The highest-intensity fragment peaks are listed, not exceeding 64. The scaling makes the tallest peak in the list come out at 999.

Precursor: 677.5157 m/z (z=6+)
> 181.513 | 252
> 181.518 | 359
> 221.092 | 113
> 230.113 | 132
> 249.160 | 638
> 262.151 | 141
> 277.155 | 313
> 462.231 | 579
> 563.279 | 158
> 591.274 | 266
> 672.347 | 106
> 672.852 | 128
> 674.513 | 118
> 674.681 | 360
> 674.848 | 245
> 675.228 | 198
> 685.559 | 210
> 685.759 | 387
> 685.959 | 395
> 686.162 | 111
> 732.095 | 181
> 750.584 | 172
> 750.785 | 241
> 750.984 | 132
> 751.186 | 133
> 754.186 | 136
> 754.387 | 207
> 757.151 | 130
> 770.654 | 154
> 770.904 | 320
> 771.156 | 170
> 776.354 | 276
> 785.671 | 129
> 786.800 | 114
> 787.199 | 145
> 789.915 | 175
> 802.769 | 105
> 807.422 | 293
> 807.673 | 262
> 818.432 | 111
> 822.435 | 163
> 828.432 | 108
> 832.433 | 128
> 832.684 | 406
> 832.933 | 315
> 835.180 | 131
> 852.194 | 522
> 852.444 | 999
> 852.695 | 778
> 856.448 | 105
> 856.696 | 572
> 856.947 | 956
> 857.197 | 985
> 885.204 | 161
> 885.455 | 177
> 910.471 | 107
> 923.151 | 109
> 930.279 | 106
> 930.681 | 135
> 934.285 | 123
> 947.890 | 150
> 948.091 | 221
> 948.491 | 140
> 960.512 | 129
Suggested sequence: IYGATMPTAGTGIRPVREPVERPIGSYTALEGQEAESR, uncertain
Neutral mass: 4059.051 Da
Fragment matches:
262.15  y2
462.23  y4
591.27  y5
776.35  y7
277.16  b2
249.16  a2
674.51  prec-H2O⁶⁺
674.68  prec-NH3⁶⁺
674.85  prec-NH3⁶⁺ iso1

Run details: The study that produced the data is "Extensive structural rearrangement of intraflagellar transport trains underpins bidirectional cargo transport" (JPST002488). The sample was prepared from Chlamydomonas reinhardtii. Sample conditions: strain: CC-4422 (dhc1b-3, mt+); genotype: dhc1b-3 temperature-sensitive dynein-2 heavy chain mutant; material: cilia; treatment: 34 °C for 10 hours, in situ DSSO cross-linking; medium: Tris-acetate-phosphate (TAP); extract: DSSO cross-linked peptides, size exclusion chromatography fraction; fraction: SEC B2. The peptides come from proteins digested with trypsin. Instrument of acquisition: Orbitrap Eclipse.